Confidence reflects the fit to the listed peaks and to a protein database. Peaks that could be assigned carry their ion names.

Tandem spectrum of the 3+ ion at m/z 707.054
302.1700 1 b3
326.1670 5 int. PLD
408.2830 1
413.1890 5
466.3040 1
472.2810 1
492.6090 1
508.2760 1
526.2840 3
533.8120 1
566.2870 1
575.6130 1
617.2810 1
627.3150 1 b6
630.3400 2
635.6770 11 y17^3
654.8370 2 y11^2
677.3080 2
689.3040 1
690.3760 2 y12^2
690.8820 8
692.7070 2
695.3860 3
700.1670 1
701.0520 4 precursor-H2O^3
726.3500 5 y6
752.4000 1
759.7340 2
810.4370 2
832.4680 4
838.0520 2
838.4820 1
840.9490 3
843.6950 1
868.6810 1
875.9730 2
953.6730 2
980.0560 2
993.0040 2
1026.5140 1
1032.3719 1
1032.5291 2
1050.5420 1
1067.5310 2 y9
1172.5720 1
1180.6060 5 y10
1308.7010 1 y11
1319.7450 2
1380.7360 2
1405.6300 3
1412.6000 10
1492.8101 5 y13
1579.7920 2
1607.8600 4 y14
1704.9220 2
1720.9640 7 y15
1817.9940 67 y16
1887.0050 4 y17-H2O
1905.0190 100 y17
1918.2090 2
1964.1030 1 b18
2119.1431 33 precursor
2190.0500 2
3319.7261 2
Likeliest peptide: TISPLDLAKLNQVARQQSH - 99%
PTMs: none; Molecular formula: C91H155N29O29; Calculated mass: 2118.1546 Da; Explained intensity: 74%; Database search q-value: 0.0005; From protein: Poly(rC) binding protein 1 (Pcbp1, A0A8I6AH91); Location: 229-247; Neutral mass: 2118.140 Da; Order not shown by the fragments: T1-I2, N11-V13, A14-S18

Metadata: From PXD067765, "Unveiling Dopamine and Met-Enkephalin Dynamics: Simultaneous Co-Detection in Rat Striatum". Biological source: Rattus norvegicus. Experimental condition: material: striatal slice releasate; extract: C18 microbead capture. Prep note: protease digestion skipped. Data were collected on timsTOF Pro 2.